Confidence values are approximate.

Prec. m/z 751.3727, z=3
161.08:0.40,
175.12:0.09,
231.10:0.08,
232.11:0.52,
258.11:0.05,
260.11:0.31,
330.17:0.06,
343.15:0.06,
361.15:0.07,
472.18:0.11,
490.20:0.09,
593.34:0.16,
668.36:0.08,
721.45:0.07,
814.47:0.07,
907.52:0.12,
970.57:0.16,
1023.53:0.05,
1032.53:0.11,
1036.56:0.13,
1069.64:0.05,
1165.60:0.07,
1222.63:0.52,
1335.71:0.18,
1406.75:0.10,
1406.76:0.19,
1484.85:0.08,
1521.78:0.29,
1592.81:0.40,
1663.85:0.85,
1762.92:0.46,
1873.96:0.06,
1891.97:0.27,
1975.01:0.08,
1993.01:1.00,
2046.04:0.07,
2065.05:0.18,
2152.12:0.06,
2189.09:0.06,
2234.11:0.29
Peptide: (cam)-MATEVAADALGEEWKGYVVR, probability 0.70; else M(cam)ATEVAADALGEEWKGYVVR, probability 0.15
Protein's organism: Homo sapiens; Precursor neutral mass: 2251.096 Da
Matched peaks, assuming the first:
161.08:0.40 (a1),
175.12:0.09 (y1),
231.10:0.08 (int(TE)),
232.11:0.52 (a2),
258.11:0.05 (int(AAD)),
260.11:0.31 (b2),
330.17:0.06 (int(TEV)),
343.15:0.06 (b3-H2O),
361.15:0.07 (b3),
472.18:0.11 (?),
490.20:0.09 (b4),
593.34:0.16 (y5),
668.36:0.08 (y11++),
721.45:0.07 (y6),
814.47:0.07 (?),
907.52:0.12 (y7),
970.57:0.16 (?),
1023.53:0.05 (y19-H2O++),
1032.53:0.11 (y19++),
1036.56:0.13 (y8),
1069.64:0.05 (?),
1165.60:0.07 (y9),
1222.63:0.52 (y10),
1335.71:0.18 (y11),
1406.75:0.10 (y12),
1406.76:0.19 (?),
1484.85:0.08 (?),
1521.78:0.29 (y13),
1592.81:0.40 (y14),
1663.85:0.85 (y15),
1762.92:0.46 (y16),
1873.96:0.06 (y17-H2O),
1891.97:0.27 (y17),
1975.01:0.08 (y18-H2O),
1993.01:1.00 (y18),
2046.04:0.07 (y19-H2O),
2065.05:0.18 (?),
2152.12:0.06 (?),
2189.09:0.06 (?),
2234.11:0.29 (?)

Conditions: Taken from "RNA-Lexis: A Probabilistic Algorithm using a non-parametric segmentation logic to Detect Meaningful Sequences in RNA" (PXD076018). The analysed material came from Homo sapiens. Proteins were subjected to digestion with trypsin. The mass spectrometer was Orbitrap Exploris 480. Peaks come from MaxQuant's processed lists, in which most multiply charged fragments are given as 1+.